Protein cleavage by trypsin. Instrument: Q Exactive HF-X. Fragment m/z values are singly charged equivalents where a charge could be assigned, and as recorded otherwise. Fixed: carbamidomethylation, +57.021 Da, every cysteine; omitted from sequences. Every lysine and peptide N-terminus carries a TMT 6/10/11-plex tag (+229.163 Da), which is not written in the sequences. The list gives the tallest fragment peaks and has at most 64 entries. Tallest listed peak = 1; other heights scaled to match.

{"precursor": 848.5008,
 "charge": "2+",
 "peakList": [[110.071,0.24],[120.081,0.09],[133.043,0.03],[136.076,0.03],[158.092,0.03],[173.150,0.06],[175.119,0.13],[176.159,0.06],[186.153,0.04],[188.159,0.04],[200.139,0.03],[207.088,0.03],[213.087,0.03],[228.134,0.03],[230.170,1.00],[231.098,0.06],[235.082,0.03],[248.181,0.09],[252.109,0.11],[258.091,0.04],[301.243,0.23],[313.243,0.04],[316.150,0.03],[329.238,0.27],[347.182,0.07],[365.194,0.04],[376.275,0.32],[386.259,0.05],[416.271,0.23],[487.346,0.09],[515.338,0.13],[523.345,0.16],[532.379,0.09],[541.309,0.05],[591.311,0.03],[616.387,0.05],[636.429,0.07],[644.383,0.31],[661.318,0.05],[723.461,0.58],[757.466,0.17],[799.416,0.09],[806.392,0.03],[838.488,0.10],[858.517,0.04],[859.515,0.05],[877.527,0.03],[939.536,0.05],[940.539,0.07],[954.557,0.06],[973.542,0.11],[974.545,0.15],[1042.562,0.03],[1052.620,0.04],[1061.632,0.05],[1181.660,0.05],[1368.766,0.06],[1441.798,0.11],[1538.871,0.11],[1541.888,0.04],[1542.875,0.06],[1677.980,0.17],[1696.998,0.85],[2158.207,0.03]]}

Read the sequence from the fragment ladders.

Precursor record: m/z 848.5008 | charge 2+ | neutral mass 1694.987 Da.

y series from the C-terminal end, starting value H2O + H+ (19.018):
y1 376.275: +357.257 = K(+229.16)
y2 523.345: +147.070 = F
y3 636.429: +113.084 = L/I
y4 723.461: +87.032 = S
y5 838.488: +115.027 = a mass that would fit D
y6 939.536: +101.048 = T
y7 1052.620: +113.084 = L/I
y8 1181.660: +129.040 = E
Final y -> MH+: 514.33 = a stretch that the mass alone does not identify

b series | from N-terminus | start H+ (1.007):
b1 329.238: +328.231 = V with the terminal +229.16
b2 416.271: +87.033 = S
b3 515.338: +99.067 = V
b4 644.383: +129.045 = E
b5 757.466: +113.083 = L/I
b6 858.517: +101.051 = T
b7 973.542: +115.025 = a mass that would fit D

Putting the steps together: VSVELT<115.025>SLFK. This is not a full sequence. Leu and Ile weigh the same, so both are written L.

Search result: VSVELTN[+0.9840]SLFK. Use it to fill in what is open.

N[+0.9840] weighs 115.027, for the gap of 115.025.
Its calculated mass is 1694.986 Da, and the precursor gives 1694.987.

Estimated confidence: confident, 99%
Assigned peaks: 120.081 is immonium F, 230.170 is tag ion, 301.243 is a1, 316.150 is internal SVE, 329.238 is b1, 376.275 is y1, 416.271 is b2, 487.346 is a3, 515.338 is b3, 523.345 is y2, 616.387 is a4, 636.429 is y3, 644.383 is b4, 723.461 is y4, 757.466 is b5, 838.488 is y5, 858.517 is b6, 939.536 is y6, 973.542 is b7, 1042.562 is b8-H2O, 1052.620 is y7, 1181.660 is y8